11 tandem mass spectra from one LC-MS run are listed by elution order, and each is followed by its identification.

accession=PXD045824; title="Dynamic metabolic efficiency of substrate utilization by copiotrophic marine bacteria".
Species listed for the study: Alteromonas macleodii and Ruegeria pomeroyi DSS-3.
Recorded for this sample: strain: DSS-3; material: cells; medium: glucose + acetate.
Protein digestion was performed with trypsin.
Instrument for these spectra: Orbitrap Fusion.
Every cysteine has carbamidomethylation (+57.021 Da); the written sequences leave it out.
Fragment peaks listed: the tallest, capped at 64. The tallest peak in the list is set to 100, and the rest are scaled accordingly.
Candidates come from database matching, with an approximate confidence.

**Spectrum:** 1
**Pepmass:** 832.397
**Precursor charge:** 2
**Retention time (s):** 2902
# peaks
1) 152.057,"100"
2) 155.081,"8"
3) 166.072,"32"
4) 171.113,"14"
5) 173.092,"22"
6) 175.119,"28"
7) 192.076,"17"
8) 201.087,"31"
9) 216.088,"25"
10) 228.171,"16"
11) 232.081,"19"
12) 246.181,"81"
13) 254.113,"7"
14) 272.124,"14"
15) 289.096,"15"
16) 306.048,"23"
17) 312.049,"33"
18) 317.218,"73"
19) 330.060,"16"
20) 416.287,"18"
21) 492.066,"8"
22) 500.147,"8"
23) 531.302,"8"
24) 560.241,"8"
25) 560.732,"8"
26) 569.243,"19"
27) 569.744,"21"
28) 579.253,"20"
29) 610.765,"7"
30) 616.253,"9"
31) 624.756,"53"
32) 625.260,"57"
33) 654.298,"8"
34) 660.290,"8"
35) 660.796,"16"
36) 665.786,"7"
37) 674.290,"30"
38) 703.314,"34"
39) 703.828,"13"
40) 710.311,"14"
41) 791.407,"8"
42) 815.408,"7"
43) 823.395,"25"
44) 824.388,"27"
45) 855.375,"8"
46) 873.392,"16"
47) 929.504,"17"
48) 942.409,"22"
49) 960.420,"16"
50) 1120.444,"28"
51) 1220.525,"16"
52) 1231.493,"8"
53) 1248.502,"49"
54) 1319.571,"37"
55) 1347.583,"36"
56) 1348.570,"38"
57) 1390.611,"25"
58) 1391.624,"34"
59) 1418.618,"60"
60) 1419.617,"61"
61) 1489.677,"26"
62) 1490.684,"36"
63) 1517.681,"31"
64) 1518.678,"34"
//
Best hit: EAACGDRLSCQVAVK (confidence 98%)
Chemical formula: C66H114N22O24S2
Taxon: Ruegeria pomeroyi
Measured neutral mass: 1662.779 Da
Peak identities: int. VA = 171.113, a2 = 173.092, b2 = 201.087, y2-H2O = 228.171, y2 = 246.181, b3-H2O = 254.113, b3 = 272.124, int. CQ = 289.096, y3 = 317.218, y4 = 416.287, b10^2+ = 560.732, b11-NH3^2+ = 616.253, b11^2+ = 624.756, b11^2+ isotope = 625.260, b12-NH3^2+ = 665.786, b12^2+ = 674.290, y7 = 791.407, prec-H2O^2+ = 823.395, b8-H2O = 855.375, b8 = 873.392, b9-H2O = 942.409, b9 = 960.420, b10 = 1120.444, b11-NH3 = 1231.493, b11 = 1248.502, b12 = 1347.583, a13 = 1390.611, a13 isotope = 1391.624, b13 = 1418.618, b13 isotope = 1419.617, a14 = 1489.677, a14 isotope = 1490.684, b14 = 1517.681, b14 isotope = 1518.678

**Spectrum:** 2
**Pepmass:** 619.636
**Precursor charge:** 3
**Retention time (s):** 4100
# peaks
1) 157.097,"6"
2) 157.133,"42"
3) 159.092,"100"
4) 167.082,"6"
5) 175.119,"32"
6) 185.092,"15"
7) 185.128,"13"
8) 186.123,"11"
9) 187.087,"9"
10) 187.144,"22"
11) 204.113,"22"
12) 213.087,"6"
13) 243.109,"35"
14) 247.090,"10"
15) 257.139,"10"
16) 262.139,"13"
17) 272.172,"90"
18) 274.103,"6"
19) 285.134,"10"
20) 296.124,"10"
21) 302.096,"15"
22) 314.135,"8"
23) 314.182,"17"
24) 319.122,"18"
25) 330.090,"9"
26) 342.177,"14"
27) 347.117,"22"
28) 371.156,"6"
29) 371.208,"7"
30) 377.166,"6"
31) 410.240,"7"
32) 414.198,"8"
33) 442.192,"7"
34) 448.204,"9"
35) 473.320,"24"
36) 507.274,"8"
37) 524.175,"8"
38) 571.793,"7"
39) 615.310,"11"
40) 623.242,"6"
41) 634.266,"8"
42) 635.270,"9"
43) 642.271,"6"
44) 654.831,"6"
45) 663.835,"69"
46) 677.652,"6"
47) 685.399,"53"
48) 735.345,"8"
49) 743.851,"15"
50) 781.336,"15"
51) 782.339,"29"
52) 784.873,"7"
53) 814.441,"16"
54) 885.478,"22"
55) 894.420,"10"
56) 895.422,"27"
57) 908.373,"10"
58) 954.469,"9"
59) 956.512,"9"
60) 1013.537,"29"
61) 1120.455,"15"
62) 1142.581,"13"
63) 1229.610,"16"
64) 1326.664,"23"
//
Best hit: AIWCPSEGAAEPDKVAR (confidence 99%)
Chemical formula: C80H125N23O26S
Taxon: Ruegeria pomeroyi
Measured neutral mass: 1855.886 Da
Peak identities: int. PS-CO = 157.097, a2 = 157.133, imm(W) = 159.092, int. PS-H2O = 167.082, y1 = 175.119, int. PS = 185.092, b2 = 185.128, int. PD = 213.087, int. SEG = 274.103, int. PSE-H2O = 296.124, int. PSE = 314.135, int. WC-CO = 319.122, int. WC = 347.117, int. PSEG = 371.156, b3 = 371.208, int. PSEGA = 442.192, y4 = 473.320, y10^2+ = 507.274, y11^2+ = 571.793, y12^2+ = 615.310, y13-H2O^2+ = 654.831, y13^2+ = 663.835, y6 = 685.399, y14-NH3^2+ = 735.345, y14^2+ = 743.851, y7 = 814.441, y8 = 885.478, y9 = 956.512, y10 = 1013.537, y11 = 1142.581, y12 = 1229.610, y13 = 1326.664
Likely also present: GANVIFADADDK, 2+, precursor 618.30. Ions: b3 = 243.109, y2 = 262.139, b4 = 342.177, y3 = 377.166, y4 = 448.204, y6 = 634.266, y7 = 781.336, y8 = 894.420

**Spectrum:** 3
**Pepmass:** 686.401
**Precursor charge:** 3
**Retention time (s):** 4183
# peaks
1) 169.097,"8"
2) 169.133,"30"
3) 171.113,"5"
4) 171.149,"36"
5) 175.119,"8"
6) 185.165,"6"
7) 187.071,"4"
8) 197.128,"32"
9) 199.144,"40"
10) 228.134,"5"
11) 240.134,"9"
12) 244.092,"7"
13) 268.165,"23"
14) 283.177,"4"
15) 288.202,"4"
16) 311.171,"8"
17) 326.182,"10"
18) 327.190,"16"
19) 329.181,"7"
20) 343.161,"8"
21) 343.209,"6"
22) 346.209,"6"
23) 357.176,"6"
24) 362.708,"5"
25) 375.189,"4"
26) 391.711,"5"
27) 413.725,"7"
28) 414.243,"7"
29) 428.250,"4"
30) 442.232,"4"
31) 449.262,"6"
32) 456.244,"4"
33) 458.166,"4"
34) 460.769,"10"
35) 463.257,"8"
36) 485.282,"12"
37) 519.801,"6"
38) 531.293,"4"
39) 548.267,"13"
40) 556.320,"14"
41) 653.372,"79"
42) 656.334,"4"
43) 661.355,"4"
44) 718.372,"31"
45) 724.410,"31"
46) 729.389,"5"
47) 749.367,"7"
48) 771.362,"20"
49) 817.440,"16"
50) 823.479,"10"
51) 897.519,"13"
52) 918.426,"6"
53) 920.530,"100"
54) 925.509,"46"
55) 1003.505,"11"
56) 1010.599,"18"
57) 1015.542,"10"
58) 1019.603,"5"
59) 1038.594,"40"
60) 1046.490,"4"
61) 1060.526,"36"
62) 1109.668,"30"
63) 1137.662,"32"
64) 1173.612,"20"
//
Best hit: TTTARPTPVIVPVAPAAAPAR (confidence 99%)
Chemical formula: C92H157N27O26
Taxon: Ruegeria pomeroyi
Measured neutral mass: 2056.181 Da
Peak identities: int. AP = 169.097, int. PV-CO = 169.133, int. VA = 171.113, y1 = 175.119, int. PV = 197.128, int. APA = 240.134, int. PVA = 268.165, int. APAA = 311.171, y3-NH3 = 326.182, y7^2+ = 327.190, y3 = 343.209, b4-H2O = 357.176, y8^2+ = 362.708, b4 = 375.189, b8^2+ = 413.725, y4 = 414.243, y10^2+ = 460.769, b9^2+ = 463.257, y5 = 485.282, b10^2+ = 519.801, b5 = 531.293, y6 = 556.320, y7 = 653.372, y8 = 724.410, b7 = 729.389, y9 = 823.479, b19-H2O^2+ = 897.519, y10 = 920.530, b9 = 925.509, a10 = 1010.599, y11 = 1019.603, b10 = 1038.594, a11 = 1109.668, b11 = 1137.662

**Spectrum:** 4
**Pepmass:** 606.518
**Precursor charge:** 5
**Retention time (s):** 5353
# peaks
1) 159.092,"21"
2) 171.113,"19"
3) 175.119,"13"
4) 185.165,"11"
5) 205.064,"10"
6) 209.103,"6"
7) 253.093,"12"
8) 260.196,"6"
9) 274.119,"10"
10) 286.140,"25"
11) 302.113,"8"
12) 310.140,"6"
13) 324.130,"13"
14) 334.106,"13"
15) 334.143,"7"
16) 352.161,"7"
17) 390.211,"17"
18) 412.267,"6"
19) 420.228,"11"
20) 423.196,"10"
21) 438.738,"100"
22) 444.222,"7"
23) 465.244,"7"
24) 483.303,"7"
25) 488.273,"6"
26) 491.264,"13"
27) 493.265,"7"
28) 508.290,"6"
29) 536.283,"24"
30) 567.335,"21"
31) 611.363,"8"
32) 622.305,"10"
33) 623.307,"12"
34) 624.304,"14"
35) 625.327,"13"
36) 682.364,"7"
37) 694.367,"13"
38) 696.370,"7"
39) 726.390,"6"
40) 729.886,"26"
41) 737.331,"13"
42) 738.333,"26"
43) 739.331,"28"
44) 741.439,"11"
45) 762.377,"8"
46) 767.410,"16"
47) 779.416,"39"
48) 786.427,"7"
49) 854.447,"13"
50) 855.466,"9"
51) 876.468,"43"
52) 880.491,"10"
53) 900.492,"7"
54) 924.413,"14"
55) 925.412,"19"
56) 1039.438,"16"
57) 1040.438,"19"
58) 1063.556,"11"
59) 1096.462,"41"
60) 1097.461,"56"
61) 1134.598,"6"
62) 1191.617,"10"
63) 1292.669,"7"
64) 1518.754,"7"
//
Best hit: IVDHAPETGAYVRPTLFADVPPDHALAR (confidence 90%)
Chemical formula: C137H210N38O40
Taxon: Ruegeria pomeroyi
Measured neutral mass: 3027.554 Da
Peak identities: y1 = 175.119, a2 = 185.165, int. ADV = 286.140, int. PPD = 310.140, int. DHA = 324.130, int. VDH = 352.161, y7^2+ = 390.211, y4-H2O = 412.267, int. VDHA = 423.196, y8^2+ = 438.738, b4 = 465.244, y9^2+ = 488.273, a5 = 508.290, b5 = 536.283, y5 = 567.335, y6 = 682.364, b7 = 762.377, y7 = 779.416, y8 = 876.468

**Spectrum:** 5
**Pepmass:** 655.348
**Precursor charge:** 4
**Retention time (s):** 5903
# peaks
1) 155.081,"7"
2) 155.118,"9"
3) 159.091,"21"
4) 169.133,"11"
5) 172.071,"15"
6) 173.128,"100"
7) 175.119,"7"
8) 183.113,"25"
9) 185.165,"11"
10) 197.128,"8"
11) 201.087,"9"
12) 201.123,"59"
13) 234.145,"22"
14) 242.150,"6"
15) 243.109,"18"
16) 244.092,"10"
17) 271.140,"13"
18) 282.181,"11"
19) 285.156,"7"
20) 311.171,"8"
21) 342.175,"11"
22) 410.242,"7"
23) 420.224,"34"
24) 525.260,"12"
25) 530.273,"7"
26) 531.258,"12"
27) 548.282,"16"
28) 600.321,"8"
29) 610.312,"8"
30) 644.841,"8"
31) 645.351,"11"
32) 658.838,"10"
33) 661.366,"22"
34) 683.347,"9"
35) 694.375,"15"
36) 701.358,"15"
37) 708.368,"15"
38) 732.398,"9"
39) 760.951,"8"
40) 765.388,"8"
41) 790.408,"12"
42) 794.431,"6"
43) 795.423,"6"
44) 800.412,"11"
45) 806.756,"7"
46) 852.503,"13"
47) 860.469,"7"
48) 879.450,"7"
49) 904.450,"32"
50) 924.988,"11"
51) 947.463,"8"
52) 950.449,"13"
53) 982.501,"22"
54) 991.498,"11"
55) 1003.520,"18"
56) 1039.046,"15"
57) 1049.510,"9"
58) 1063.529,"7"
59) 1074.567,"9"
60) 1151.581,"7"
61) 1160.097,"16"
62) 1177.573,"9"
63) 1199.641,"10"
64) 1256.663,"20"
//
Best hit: VTVGNALDEGRHIGPVVNELQWSK (confidence 99%)
Chemical formula: C115H184N34O36
Taxon: Ruegeria pomeroyi
Measured neutral mass: 2617.363 Da
Peak identities: int. GP = 155.081, imm(W) = 159.091, int. PV-CO = 169.133, int. GN = 172.071, a2 = 173.128, b2-H2O = 183.113, int. PV = 197.128, b2 = 201.123, y2 = 234.145, int. LQ = 242.150, int. GNA = 243.109, int. NE = 244.092, int. VGN = 271.140, b3-H2O = 282.181, int. VGNA = 342.175, int. PVVN = 410.242, y3 = 420.224, y4-H2O = 530.273, y4-NH3 = 531.258, y4 = 548.282, y10^2+ = 600.321, y5 = 661.366, b14-H2O^2+ = 701.358, y6 = 790.408, y22^3+ = 806.756, y15^2+ = 860.469, y7 = 904.450, y16^2+ = 924.988, y17^2+ = 982.501, y8 = 1003.520, y18^2+ = 1039.046, y19^2+ = 1074.567, y21-NH3^2+ = 1151.581, y21^2+ = 1160.097, y10 = 1199.641, y11 = 1256.663

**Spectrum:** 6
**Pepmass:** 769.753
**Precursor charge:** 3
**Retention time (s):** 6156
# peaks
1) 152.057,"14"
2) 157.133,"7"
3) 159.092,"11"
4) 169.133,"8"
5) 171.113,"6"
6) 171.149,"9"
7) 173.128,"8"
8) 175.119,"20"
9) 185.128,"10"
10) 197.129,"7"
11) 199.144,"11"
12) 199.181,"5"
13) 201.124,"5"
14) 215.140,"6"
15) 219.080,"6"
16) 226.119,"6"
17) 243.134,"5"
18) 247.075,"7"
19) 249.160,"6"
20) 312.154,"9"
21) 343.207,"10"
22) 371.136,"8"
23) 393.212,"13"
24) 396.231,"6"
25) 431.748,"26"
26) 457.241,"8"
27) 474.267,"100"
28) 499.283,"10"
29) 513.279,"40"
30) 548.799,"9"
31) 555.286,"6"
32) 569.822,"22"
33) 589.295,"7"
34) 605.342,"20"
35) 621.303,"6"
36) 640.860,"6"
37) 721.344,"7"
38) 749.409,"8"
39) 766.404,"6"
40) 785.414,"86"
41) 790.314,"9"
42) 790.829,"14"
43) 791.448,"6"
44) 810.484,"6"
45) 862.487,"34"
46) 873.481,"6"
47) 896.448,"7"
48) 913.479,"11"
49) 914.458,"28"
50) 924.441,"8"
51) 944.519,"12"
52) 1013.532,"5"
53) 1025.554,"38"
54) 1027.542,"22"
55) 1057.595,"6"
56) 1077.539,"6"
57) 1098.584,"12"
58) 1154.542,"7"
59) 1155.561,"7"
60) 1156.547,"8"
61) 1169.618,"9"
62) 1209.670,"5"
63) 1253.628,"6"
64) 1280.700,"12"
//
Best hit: IGPRPQAAAYLAALEPVDPTTR (confidence 99%)
Chemical formula: C103H167N29O31
Taxon: Ruegeria pomeroyi
Measured neutral mass: 2306.237 Da
Peak identities: int. LA-CO = 157.133, int. PV-CO = 169.133, b2 = 171.113, y1 = 175.119, int. LA = 185.128, int. PV = 197.129, int. LE-CO = 215.140, int. PQ = 226.119, int. LE = 243.134, int. PVD = 312.154, y7^2+ = 393.212, b8^2+ = 396.231, b9^2+ = 431.748, y4-NH3 = 457.241, y4 = 474.267, b10^2+ = 513.279, b11^2+ = 569.822, y5 = 589.295, b12^2+ = 605.342, b13^2+ = 640.860, y7 = 785.414, b8 = 791.448, b9 = 862.487, y8-H2O = 896.448, y8 = 914.458, b10 = 1025.554, y9 = 1027.542, y10 = 1098.584, y11 = 1169.618, b12 = 1209.670, b13 = 1280.700

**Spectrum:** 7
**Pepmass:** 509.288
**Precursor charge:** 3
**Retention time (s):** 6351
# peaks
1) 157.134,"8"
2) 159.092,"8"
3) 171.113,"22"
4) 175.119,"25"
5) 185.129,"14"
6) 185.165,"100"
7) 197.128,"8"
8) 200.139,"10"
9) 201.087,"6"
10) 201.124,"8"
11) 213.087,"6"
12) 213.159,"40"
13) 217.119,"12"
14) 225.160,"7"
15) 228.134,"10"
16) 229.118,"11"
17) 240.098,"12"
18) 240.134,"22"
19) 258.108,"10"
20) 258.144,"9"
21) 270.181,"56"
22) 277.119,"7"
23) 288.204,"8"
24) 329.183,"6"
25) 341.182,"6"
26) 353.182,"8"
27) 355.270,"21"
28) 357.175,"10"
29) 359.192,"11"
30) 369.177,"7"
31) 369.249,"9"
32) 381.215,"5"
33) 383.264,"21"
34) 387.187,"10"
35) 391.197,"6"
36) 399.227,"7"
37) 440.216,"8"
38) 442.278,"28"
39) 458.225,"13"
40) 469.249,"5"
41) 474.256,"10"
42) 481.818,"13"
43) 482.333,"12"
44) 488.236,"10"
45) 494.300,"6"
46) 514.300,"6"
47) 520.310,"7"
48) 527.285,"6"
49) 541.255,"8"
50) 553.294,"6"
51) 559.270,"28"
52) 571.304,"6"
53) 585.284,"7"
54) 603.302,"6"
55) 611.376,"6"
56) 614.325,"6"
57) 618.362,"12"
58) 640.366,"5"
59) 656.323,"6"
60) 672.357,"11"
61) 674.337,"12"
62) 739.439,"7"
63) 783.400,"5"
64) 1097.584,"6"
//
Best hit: LVGLVEQLAEKETP (confidence 99%)
Chemical formula: C68H116N16O23
Taxon: Ruegeria pomeroyi
Measured neutral mass: 1524.842 Da
Peak identities: a2 = 185.165, b2 = 213.159, y2 = 217.119, y4-NH3^2+ = 229.118, b3 = 270.181, int. AEK = 329.183, int. KET-H2O = 341.182, a4 = 355.270, int. VEQ = 357.175, int. KET = 359.192, int. EKE-H2O = 369.177, int. VGLV = 369.249, b4 = 383.264, int. EKE = 387.187, int. GLVE = 399.227, int. AEKE = 458.225, y4 = 474.256, b5 = 482.333, int. EKET = 488.236, y5-H2O = 585.284, y5 = 603.302, b6 = 611.376, y6-H2O = 656.323, y6 = 674.337, b7 = 739.439

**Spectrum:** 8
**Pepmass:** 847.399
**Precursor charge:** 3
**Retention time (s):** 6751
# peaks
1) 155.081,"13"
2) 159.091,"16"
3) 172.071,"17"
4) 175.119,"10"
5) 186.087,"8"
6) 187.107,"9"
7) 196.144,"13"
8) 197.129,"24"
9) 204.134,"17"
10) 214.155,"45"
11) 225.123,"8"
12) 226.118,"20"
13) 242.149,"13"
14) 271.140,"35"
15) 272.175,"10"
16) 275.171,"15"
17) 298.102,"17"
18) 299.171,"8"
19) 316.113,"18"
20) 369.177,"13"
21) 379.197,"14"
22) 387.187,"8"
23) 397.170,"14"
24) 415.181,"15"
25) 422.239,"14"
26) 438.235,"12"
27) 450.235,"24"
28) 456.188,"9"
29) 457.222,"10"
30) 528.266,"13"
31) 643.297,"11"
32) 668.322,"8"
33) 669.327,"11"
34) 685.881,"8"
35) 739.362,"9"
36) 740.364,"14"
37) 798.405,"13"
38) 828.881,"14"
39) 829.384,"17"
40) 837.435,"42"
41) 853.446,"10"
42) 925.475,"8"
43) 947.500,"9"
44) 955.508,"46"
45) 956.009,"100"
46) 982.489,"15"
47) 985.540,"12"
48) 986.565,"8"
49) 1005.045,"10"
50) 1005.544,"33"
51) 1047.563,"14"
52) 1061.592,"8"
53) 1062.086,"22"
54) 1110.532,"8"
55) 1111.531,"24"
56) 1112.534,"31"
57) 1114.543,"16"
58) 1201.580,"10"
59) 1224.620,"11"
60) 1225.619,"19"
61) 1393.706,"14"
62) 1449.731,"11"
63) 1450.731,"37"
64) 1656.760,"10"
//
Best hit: NGVWIGQEPGWDSPFNLGAHCAK (confidence 90%)
Chemical formula: C114H162N32O33S
Taxon: Ruegeria pomeroyi
Measured neutral mass: 2539.175 Da
Peak identities: imm(W) = 159.091, b2 = 172.071, b3 = 271.140, b4 = 457.222, y6 = 643.297, y7-NH3 = 739.362, y15^2+ = 828.881, y15^2+ isotope = 829.384, y10 = 1114.543, y11 = 1201.580, y15 = 1656.760

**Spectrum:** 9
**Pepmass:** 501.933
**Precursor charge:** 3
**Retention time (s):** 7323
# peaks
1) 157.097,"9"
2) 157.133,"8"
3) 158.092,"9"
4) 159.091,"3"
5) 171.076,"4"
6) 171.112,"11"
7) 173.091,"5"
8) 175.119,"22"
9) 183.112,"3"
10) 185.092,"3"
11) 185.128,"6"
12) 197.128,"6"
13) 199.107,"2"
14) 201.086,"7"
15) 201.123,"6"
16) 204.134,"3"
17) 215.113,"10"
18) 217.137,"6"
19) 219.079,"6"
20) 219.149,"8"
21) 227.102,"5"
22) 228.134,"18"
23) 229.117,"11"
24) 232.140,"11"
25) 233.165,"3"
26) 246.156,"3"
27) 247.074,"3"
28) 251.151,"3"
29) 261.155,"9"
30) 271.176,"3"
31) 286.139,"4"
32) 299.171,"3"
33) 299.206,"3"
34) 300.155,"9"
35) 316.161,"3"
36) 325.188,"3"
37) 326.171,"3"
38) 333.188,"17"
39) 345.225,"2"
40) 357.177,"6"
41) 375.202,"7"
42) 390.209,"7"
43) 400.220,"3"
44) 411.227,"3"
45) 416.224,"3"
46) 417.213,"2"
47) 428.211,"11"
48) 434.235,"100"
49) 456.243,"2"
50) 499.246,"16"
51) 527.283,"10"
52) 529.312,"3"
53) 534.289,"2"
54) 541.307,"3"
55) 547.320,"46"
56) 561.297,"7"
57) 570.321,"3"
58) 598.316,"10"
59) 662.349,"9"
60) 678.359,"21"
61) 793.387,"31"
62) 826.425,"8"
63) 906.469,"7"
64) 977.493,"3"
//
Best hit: VAGVEAALDMITTGR (confidence 99%)
Chemical formula: C63H110N18O22S
Taxon: Ruegeria pomeroyi
Measured neutral mass: 1502.777 Da
Peak identities: int. GV = 157.097, int. AL-CO = 157.133, y1-NH3 = 158.092, b2 = 171.112, int. EA-CO = 173.091, y1 = 175.119, int. AL = 185.128, int. EA = 201.086, int. VE-CO = 201.123, y2-NH3 = 215.113, int. DM-CO = 219.079, b3 = 228.134, int. VE = 229.117, y2 = 232.140, int. DM = 247.074, int. GVE = 286.139, int. VEA = 300.155, y3-NH3 = 316.161, y3 = 333.188, int. AGVE = 357.177, y4-H2O = 416.224, y4-NH3 = 417.213, y4 = 434.235, b5 = 456.243, b6 = 527.283, y5-H2O = 529.312, y5 = 547.320, a7 = 570.321, b7 = 598.316, y6 = 678.359, y7 = 793.387, b9 = 826.425, y8 = 906.469

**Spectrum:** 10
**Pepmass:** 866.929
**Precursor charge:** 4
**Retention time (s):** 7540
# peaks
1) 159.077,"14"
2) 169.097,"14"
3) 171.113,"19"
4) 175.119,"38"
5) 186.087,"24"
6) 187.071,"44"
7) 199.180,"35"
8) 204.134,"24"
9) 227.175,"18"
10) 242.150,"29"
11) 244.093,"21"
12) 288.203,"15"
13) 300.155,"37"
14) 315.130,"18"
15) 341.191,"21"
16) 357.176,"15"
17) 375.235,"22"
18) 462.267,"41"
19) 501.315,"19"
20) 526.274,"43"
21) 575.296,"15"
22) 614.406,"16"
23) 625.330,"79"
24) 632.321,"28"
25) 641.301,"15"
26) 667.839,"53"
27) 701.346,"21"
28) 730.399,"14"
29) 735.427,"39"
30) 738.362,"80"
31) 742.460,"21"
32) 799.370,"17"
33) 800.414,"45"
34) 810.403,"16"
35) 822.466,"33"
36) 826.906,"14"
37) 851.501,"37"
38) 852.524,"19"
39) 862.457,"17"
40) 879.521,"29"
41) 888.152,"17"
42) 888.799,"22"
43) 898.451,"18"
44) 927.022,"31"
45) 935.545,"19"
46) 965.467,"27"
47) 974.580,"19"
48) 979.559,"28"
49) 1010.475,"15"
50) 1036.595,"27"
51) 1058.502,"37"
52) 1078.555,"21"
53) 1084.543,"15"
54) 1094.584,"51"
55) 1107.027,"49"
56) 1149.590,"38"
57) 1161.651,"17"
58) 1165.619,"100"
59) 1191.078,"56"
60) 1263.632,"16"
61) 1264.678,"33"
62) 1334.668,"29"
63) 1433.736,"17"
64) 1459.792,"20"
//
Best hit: GELFGPGNAQLPAPPMLMMDRITEVSADGGAHGK (confidence 90%)
Chemical formula: C149H238N42O47S3
Taxon: Ruegeria pomeroyi
Measured neutral mass: 3463.687 Da
Peak identities: a2 = 159.077, int. GGA = 186.087, b2 = 187.071, y2 = 204.134, int. ADG = 244.093, b3 = 300.155, y3 = 341.191, y6 = 526.274, y7 = 641.301, y21^3+ = 738.362, y9 = 799.370, y20^2+ = 1058.502, b11 = 1084.543, y21^2+ = 1107.027, y23^2+ = 1191.078
Likely also present: AVALGAQHILLGDAEIVAAGGQENMTLSPHAAALR, 4+, precursor 867.21. Ions: b2 = 171.113, y1 = 175.119, b3 = 242.150, y2 = 288.203, y5 = 501.315, y7 = 735.427, y9 = 935.545, b10 = 974.580, y10 = 1036.595, b15 = 1459.792

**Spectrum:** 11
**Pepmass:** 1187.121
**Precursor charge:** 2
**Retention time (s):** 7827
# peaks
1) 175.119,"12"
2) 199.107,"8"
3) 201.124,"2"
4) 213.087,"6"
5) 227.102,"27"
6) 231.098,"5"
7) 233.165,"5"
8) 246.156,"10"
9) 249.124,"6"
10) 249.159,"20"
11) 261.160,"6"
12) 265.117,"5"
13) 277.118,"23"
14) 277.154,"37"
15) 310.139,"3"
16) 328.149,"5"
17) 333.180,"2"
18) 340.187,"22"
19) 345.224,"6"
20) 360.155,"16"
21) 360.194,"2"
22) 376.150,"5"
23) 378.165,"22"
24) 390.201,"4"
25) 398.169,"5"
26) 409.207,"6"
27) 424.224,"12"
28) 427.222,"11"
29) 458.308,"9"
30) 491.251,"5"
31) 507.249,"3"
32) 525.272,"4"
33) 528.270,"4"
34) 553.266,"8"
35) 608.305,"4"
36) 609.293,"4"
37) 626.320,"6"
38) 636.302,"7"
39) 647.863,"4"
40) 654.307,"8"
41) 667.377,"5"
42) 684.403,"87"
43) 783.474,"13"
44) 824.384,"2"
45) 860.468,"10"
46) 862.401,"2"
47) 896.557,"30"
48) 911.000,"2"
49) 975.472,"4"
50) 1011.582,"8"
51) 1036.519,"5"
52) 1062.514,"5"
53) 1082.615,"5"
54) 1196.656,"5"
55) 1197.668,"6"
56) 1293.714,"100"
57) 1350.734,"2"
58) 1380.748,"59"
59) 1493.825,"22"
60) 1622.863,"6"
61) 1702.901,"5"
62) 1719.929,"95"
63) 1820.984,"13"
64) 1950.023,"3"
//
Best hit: YLFETPELSPNADLVPELVAR (confidence 99%)
Chemical formula: C109H169N25O34
Taxon: Ruegeria pomeroyi
Measured neutral mass: 2372.227 Da
Peak identities: y1 = 175.119, int. TP = 199.107, int. LS = 201.124, int. ET-H2O = 213.087, int. PE = 227.102, int. ET = 231.098, int. LF-CO = 233.165, y2 = 246.156, int. FE-CO = 249.124, a2 = 249.159, int. LF = 261.160, int. FE = 277.118, b2 = 277.154, int. ETP-H2O = 310.139, int. ETP = 328.149, int. PEL = 340.187, y3 = 345.224, int. FET-H2O = 360.155, int. FET = 378.165, int. LFE = 390.201, int. PNAD = 398.169, b3 = 424.224, int. PELS = 427.222, y4 = 458.308, int. LFET = 491.251, a4 = 525.272, b4 = 553.266, a5 = 626.320, b5-H2O = 636.302, b5 = 654.307, y6-NH3 = 667.377, y6 = 684.403, y7 = 783.474, y16^2+ = 860.468, b7-H2O = 862.401, y8 = 896.557, y17^2+ = 911.000, b8-H2O = 975.472, y9 = 1011.582, b9-H2O = 1062.514, y10 = 1082.615, y11 = 1196.656, y11 isotope = 1197.668, y12 = 1293.714, y13 = 1380.748, y14 = 1493.825, y15 = 1622.863, y16-NH3 = 1702.901, y16 = 1719.929, y17 = 1820.984, y18 = 1950.023